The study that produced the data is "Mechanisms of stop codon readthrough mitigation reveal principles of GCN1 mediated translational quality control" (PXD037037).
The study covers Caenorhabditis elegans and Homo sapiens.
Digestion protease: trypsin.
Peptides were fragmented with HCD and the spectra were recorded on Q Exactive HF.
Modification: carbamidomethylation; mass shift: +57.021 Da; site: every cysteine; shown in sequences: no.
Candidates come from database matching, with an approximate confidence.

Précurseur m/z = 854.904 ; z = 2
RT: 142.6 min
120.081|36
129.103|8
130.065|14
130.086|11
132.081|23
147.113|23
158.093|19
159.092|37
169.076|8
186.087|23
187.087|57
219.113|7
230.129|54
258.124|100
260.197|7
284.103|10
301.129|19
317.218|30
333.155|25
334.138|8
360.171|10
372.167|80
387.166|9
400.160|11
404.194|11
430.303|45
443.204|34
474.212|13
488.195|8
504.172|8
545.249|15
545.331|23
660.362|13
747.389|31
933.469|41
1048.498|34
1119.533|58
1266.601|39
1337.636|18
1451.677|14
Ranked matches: {"AWNAFADWSDDLGIK": "near certain, 99%"}
PTMs: none
Monoisotopic mass: 1707.7893 Da
Share of listed intensity explained: 83%
Bonds covered: 13 of 14
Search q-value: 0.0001
Species: Caenorhabditis elegans
Neutral mass: 1707.793 Da
Residues whose order the peaks leave open: A1-W2
Fragment matches: 120.08 Imm-F, 129.10 y1-H2O, 130.09 y1-NH3, 147.11 y1, 158.09 internal NA-CO, 159.09 Imm-W, 186.09 internal NA, 219.11 internal AF, 230.13 a2, 258.12 b2, 260.20 y2, 301.13 internal WN, 317.22 y3, 333.16 internal NAF, 334.14 internal FAD, 372.17 b3, 404.19 internal NAFA, 430.30 y4, 443.20 b4, 504.17 internal DWSD, 545.33 y5, 660.36 y6, 747.39 y7, 933.47 y8, 1048.50 y9, 1119.53 y10, 1266.60 y11, 1337.64 y12, 1451.68 y13